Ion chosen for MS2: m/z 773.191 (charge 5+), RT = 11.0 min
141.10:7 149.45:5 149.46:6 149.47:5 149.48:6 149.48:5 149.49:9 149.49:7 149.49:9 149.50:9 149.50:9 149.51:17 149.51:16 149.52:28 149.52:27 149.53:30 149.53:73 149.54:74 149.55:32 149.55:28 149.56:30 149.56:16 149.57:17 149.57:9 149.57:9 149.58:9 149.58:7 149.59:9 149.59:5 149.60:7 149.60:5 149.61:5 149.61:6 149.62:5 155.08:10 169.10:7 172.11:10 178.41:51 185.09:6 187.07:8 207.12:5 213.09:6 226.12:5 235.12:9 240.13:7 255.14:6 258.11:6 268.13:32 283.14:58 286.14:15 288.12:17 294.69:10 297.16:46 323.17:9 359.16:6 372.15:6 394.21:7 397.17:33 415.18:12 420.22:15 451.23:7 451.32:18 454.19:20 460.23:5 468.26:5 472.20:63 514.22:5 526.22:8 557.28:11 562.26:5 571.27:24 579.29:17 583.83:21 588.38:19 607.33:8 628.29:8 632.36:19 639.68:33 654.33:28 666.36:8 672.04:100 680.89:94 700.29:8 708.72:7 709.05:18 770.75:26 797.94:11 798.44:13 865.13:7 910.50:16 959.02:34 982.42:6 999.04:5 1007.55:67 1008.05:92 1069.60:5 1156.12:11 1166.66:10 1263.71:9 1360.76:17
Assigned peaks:
y1 451.32
y2 588.38
y2²⁺ 294.69
y6 1069.60
y7 1166.66
y7²⁺ 583.83
y8 1263.71
y8²⁺ 632.36
y9 1360.76
y9²⁺ 680.89
y11²⁺ 797.94
y13²⁺ 910.50
y13³⁺ 607.33
y14²⁺ 959.02
y14³⁺ 639.68
y15²⁺ 1007.55
y15³⁺ 672.04
y18³⁺ 770.75
b2 185.09
b3 286.14
b4 415.18
b5 472.20
b6 571.27
b7 628.29
y15-NH3²⁺ 999.04
b3-H2O 268.13
b4-H2O 397.17
b5-H2O 454.19
internal-PA-CO 141.10
internal-PG 155.08
internal-PA 169.10
internal-EG 187.07
internal-PH-CO 207.12
internal-QP 226.12
internal-PH 235.12
internal-GEA 258.11
internal-PGQ 283.14
internal-TEG 288.12
internal-QPA 297.16
internal-QPP 323.17
internal-ATEG 359.16
internal-QGGE 372.15
internal-PAQP 394.21
internal-QPPP 420.22
internal-PPQQ 451.23
internal-PQPH 460.23
internal-PPQPH 557.28
internal-PPQQQ 579.29
internal-PPPQPH 654.33
y11²⁺ M+1 798.44
y15²⁺ M+1 1008.05
Putative peptide: [+42.0106]-AATEGVGEAAQGGEPGQPAQPPPQPHPPPPQQQHK[+304.2071]
Chance of being right: 0.99
Modified residues: acetylation on the N-terminus and a TMTpro tag on K35 | Chemical formula: C162[13C]7H258N48[15N]2O54 | Explained intensity: 62% | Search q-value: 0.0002 | Neutral mass: 3860.919 Da | Stretches of unproven order: A1-A2, E8-Q17, P18-Q20, P23-Q24, P25-H26, P30-Q33

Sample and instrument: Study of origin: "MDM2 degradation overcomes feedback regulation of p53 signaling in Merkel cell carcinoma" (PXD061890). Sample source (organism): Homo sapiens. Digestion: trypsin. Spectra from Orbitrap Fusion Lumos, fragmentation method HCD.